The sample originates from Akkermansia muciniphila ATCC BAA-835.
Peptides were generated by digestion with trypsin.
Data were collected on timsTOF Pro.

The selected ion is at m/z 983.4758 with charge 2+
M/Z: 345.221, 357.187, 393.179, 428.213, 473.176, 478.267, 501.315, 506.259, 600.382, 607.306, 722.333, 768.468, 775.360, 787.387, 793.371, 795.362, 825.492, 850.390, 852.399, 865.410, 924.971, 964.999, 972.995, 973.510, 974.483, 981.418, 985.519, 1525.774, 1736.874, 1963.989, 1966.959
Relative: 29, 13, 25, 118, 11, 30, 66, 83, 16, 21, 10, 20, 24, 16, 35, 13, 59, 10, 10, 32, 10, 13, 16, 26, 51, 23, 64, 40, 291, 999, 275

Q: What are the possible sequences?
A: GTAYLTDAGMC(+57.02)GPAVGVLGR - confident, 99%

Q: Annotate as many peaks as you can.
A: y3 345.221; y5 501.315; y6 600.382; y8 768.468; y9 825.492; y10 985.519; y16++ 787.387; b4 393.179; b5 506.259; b6 607.306; b7 722.333; b8 793.371; b9 850.390; b8-H2O 775.360; a5 478.267

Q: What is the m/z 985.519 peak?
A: The ion y10 gives the peak at m/z 985.519; it corresponds to the last 10 residues (CGPAVGVLGR), charge 1+.

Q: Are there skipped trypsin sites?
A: None were missed.

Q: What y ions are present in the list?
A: y3, y5, y6, y8, y9, y10 and y16.